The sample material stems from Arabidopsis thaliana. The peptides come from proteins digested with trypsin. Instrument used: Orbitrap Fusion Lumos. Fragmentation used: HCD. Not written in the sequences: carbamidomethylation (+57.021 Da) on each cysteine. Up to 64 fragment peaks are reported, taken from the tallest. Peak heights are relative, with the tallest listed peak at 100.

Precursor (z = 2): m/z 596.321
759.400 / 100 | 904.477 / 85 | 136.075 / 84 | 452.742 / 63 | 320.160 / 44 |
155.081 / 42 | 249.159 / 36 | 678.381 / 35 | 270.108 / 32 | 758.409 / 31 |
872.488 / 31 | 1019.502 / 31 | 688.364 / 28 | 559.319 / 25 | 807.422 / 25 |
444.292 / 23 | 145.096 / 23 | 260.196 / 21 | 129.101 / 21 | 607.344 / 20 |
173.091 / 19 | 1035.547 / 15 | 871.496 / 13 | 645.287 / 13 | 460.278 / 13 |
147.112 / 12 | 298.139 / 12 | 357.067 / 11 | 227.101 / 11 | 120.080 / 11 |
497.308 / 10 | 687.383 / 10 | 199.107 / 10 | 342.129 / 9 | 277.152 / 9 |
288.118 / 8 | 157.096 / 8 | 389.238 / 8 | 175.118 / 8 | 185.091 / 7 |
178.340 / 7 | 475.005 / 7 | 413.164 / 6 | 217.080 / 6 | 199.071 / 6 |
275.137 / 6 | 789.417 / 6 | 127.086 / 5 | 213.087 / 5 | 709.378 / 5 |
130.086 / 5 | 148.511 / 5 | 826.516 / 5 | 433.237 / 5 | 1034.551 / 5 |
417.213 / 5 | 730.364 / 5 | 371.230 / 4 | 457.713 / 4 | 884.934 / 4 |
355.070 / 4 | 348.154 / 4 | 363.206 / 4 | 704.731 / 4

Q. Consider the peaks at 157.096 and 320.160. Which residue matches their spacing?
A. Observed difference: 163.064. Matching residue: tyrosine (Y). Residue mass: 163.063.

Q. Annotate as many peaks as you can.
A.
m/z 175.118: y1
m/z 444.292: y4
m/z 559.319: y5
m/z 688.364: y6
m/z 759.400: y7
m/z 872.488: y8
m/z 1035.547: y9
m/z 157.096: b2
m/z 320.160: b3
m/z 433.237: b4
m/z 129.101: a2
m/z 136.075: Imm-Y

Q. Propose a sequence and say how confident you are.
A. GVYIAEN(+0.98)GLVR (prob. 99%)

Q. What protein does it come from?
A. Protein TIC 100 (TIC100, Q8LPR8), residues 232 to 242; the same sequence is also encoded elsewhere (other genes: 4).